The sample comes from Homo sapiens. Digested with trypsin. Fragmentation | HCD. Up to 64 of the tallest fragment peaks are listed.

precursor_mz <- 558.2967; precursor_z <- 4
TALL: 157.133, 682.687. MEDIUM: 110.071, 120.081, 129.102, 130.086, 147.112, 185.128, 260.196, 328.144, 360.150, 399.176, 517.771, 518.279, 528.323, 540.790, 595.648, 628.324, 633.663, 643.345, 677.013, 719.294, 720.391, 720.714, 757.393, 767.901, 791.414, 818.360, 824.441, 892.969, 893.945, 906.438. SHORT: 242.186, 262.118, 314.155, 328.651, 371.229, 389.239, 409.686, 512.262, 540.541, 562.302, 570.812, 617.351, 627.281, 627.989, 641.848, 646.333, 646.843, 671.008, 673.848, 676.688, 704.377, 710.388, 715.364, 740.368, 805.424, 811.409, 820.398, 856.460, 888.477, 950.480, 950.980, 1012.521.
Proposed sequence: ALFNHIDKSGLKDSSVEELK
Confidence: 99%
Modifications: none
Bonds covered: 17 of 19
From protein: RNA polymerase II-associated protein 3 (RPAP3, Q9H6T3)
Residues: 641-660
Taxon: Homo sapiens
Order taken from the database: S9-L11
Annotation: 157.13 (a2); 682.69 (y18+++); 129.10 (y1-H2O); 260.20 (y2); 595.65 (y16+++); 633.66 (y17+++); 185.13 (b2); 906.44 (y8); 147.11 (y1); 120.08 (imm(F)); 824.44 (y15++); 720.39 (b13++); 399.18 (FNH internal); 518.28 (y4); 791.41 (y7); 767.90 (y14++); 110.07 (imm(H)); 540.79 (y19++++ M+1); 130.09 (y1-NH3); 892.97 (y16++); 517.77 (y9++); 512.26 (LFNH internal); 704.38 (y6); 646.33 (y12++); 710.39 (y13++); 617.35 (y5); 540.54 (y19++++); 242.19 (y2-H2O); 389.24 (y3); 262.12 (FN internal); 811.41 (b7); 371.23 (y3-H2O)